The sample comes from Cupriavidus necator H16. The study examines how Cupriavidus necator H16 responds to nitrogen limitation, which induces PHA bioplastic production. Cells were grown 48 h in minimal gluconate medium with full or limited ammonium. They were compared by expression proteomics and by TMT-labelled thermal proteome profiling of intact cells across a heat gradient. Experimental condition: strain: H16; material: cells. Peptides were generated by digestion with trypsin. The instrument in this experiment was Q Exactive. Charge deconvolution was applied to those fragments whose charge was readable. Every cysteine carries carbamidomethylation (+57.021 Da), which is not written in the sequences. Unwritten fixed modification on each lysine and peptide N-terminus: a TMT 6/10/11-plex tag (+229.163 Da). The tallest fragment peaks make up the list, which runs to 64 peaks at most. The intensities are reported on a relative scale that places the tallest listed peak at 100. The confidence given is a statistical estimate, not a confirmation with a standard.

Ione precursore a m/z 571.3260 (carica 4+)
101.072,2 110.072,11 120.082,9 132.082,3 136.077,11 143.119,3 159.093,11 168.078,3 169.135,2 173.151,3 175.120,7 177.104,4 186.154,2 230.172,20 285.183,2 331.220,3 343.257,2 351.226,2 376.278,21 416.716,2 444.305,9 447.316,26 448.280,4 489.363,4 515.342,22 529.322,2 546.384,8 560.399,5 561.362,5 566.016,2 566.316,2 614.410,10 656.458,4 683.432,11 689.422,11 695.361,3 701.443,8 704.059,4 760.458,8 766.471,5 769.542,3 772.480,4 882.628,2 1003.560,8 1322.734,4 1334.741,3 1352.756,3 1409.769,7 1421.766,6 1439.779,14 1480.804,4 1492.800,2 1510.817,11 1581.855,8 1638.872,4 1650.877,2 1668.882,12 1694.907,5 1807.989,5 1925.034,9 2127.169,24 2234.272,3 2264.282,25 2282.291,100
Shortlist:
1. GELSEHIESVISATLRRR (strong, 90%)
Chemical formula: C94[13C]4H169N30[15N]O31
Error: +1.9 ppm
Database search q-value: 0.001
From protein: SMODS-associated and fused to various effectors domain-containing protein (CNECB9_2610056, A0A1K0IF72)
Protein positions: 55-72
Organism: Cupriavidus necator
Observed mass: 2281.275 Da
Residues the ladder does not order: G1-L3, S4-S12, T14-R16
Matched peaks: imm H (110.072) | y1 (175.120) | cleaved tag (230.172) | y2 (331.220) | y5(2+) (351.226) | b3 (529.322) | y5-H2O (683.432) | y5 (701.443) | y13-H2O(2+) (760.458) | y6 (772.480) | b12-H2O (1492.800) | b12 (1510.817) | b13 (1581.855) | precursor (2282.291)